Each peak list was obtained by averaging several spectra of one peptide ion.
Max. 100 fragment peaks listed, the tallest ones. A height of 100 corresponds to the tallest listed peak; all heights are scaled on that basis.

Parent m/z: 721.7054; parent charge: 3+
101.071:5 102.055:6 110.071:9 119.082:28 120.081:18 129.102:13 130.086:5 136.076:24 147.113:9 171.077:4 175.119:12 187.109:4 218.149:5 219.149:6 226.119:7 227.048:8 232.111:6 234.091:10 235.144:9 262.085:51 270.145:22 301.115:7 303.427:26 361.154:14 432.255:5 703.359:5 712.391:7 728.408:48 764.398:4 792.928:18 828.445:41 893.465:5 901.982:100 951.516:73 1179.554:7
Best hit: TC[Carbamidomethyl]VFAEPQFRPAVVESVAR (prob. 90%)
Formula: C96H151N27O28S
Calculated mass: 2162.0943 Da
Bond coverage: 7 of 18
Stretches of unproven order: T1-C2, P7-E15, S16-A18
Fragment assignments: 175.119 = y1+, 432.255 = y4+, 728.408 = y13++, 792.928 = y14++, 828.445 = y15++, 901.982 = y16++, 951.516 = y17++, 262.085 = b2+, 361.154 = b3+, 893.465 = y16-NH3++, 234.091 = a2+, 187.109 = internal SV, 226.119 = internal PQ, 101.071 = imm. Q, 102.055 = imm. E, 120.081 = imm. F

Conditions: organism=Escherichia coli. Method used for fragmentation: HCD.